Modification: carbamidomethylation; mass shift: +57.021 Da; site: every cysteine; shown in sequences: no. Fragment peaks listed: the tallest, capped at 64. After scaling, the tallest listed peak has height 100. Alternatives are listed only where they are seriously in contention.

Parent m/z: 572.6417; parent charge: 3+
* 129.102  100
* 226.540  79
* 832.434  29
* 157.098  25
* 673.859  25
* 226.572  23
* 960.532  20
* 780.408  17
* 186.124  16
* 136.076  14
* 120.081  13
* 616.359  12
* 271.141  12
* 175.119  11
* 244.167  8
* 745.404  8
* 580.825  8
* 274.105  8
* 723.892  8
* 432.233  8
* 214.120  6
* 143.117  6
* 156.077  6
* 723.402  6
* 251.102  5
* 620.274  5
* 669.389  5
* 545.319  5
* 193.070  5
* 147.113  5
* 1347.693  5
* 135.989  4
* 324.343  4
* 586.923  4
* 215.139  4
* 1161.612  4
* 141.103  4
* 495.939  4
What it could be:
* GVNVGESLKSEALAWR	firm
Modified residues: none
Formula: C75H122N22O24
Precursor error: +1.8 ppm
Share of listed intensity explained: 59%
Bonds covered: 11 of 15
Neutral mass: 1714.903 Da
Termini: one end was not made by the enzyme
Order not fixed by the main ion series: G1-V2, G5-E6, S7-L8, A14-W15
Peak assignments:
129.102  a2
832.434  y7
157.098  b2
673.859  y12^2
960.532  y8
780.408  y14^2
186.124  int. VN-28
616.359  y5
271.141  b3
175.119  y1
745.404  y6
580.825  y10^2
274.105  int. GES
432.233  y3
214.120  int. VN
723.402  y13^2
545.319  y4

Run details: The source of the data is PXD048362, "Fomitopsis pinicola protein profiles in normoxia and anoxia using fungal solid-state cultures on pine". The origin of the sample is Fomitopsis pinicola. Protease used: trypsin. Instrument of acquisition: Orbitrap Exploris 480.